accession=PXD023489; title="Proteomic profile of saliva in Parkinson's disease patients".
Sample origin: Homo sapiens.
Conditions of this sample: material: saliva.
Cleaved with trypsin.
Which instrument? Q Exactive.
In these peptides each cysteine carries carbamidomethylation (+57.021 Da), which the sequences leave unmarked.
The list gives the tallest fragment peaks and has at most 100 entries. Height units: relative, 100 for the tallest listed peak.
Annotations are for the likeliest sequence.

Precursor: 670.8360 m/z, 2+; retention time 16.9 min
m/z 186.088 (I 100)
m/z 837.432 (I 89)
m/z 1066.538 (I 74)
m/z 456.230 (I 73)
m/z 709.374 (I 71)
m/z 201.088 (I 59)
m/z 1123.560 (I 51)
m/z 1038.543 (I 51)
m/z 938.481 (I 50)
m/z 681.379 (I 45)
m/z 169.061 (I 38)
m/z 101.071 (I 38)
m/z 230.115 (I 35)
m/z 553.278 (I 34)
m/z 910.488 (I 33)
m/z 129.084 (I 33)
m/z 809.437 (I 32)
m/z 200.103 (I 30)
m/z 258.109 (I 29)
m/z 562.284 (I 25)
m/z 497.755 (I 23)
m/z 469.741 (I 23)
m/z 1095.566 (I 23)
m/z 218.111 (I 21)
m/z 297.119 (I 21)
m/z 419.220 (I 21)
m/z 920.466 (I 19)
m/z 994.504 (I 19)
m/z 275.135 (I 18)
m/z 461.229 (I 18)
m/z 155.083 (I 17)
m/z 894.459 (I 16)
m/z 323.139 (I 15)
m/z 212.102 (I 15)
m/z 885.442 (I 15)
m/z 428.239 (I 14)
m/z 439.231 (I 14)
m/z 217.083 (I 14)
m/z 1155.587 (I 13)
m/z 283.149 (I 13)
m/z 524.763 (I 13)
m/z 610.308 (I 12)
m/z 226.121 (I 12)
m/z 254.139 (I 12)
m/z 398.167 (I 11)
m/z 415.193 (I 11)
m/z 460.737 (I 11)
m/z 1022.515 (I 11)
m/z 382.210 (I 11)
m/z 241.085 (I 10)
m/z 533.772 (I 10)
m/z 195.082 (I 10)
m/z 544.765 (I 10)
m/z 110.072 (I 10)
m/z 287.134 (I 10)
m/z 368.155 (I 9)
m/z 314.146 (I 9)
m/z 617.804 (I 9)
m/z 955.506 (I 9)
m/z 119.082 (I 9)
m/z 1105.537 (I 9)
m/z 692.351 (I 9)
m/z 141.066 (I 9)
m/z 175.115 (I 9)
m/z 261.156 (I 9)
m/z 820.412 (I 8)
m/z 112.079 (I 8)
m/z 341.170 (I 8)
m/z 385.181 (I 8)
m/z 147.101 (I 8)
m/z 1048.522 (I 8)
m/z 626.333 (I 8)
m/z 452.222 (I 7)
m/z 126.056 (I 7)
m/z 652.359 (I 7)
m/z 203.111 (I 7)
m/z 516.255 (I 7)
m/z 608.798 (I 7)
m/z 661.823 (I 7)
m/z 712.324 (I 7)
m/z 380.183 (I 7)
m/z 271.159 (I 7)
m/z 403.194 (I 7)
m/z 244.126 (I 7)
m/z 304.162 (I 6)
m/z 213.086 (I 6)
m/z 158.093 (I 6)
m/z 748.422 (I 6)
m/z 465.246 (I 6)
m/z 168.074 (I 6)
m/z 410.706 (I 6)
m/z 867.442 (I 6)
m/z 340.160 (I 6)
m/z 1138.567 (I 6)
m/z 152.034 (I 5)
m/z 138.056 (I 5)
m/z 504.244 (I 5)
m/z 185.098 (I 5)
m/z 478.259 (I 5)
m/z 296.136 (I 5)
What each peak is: imm. Q at 101.071, internal PG at 155.083, a2 at 158.093, b2-H2O at 168.074, b2-NH3 at 169.061, b2 at 186.088, y2-H2O at 200.103, y2-NH3 at 201.088, internal QT-H2O at 212.102, y2 at 218.111, internal QT at 230.115, y3-NH3 at 258.109, y3 at 275.135, internal TQG at 287.134, internal QGQ at 314.146, internal PGVQ at 382.210, y4-H2O at 385.181, y4 at 403.194, b8-NH3++ at 410.706, internal QTQG at 415.193, b8++ at 419.220, a4 at 428.239, b4 at 456.230, b9-H2O++ at 460.737, b9-NH3++ at 461.229, b9++ at 469.741, y5 at 504.244, b10-H2O++ at 524.763, b10++ at 533.772, b5 at 553.278, b11++ at 562.284, b6 at 610.308, b12-NH3++ at 617.804, a7 at 681.379, b7-NH3 at 692.351, b7 at 709.374, a8 at 809.437, b8-NH3 at 820.412, b8 at 837.432, y9 at 885.442, a9 at 910.488, b9-H2O at 920.466, b9 at 938.481, a10 at 1038.543, b10-H2O at 1048.522, b10 at 1066.538, a11 at 1095.566, b11 at 1123.560, y11-NH3 at 1138.567, y11 at 1155.587
Assignment: GQNRPGVQTQGQA
Confidence in the match: 99%
Modifications: none | Elemental formula: C53H89N21O20 | Calculated monoisotopic mass: 1339.6593 Da | Error: -1.4 ppm | Explained intensity: 73% | Bond coverage: 9 of 12 | Protein match: Cornulin (CRNN, Q9UBG3) | Residues: 146-158 | Taxon: Homo sapiens | Cleavage: one end was not made by the enzyme | Stretches of unproven order: G1-Q2, N3-R4, Q12-A13